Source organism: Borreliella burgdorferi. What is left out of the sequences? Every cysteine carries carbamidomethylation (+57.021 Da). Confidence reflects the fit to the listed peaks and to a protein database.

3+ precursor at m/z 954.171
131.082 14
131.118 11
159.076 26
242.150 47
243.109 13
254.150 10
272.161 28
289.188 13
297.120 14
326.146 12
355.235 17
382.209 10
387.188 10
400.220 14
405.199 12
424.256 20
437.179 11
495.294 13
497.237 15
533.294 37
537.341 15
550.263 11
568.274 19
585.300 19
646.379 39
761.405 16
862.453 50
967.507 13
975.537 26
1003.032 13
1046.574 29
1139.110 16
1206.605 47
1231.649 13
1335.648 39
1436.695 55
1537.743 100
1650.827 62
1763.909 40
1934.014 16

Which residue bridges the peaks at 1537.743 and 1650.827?
Observed 113.084, residue mass 113.084, matched to leucine or isoleucine (L/I).

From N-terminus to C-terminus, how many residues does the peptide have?
It contains 27 residues.

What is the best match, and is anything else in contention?
1. SALQNAASIAGLLLTTECAITDIKEEK: confident

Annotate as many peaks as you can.
- 405.199: y3
- 533.294: y4
- 646.379: y5
- 761.405: y6
- 862.453: y7
- 975.537: y8
- 1046.574: y9
- 1206.605: y10
- 1335.648: y11
- 1436.695: y12
- 1537.743: y13
- 1650.827: y14
- 1763.909: y15
- 1934.014: y17
- 967.507: y17(2+)
- 1003.032: y18(2+)
- 159.076: b2
- 272.161: b3
- 400.220: b4
- 585.300: b6
- 387.188: y3-H2O
- 254.150: b3-H2O
- 382.209: b4-H2O
- 497.237: b5-NH3
- 568.274: b6-NH3
- 131.082: a2
- 242.150: int LQ
- 243.109: int QN
- 355.235: int IAGL

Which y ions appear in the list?
y3, y4, y5, y6, y7, y8, y9, y10, y11, y12, y13, y14, y15, y17 and y18.

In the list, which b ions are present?
b2, b3, b4 and b6.

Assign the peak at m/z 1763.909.
Assignment for m/z 1763.909: y15, i.e. the last 15 residues (LLTTECAITDIKEEK), charge 1+.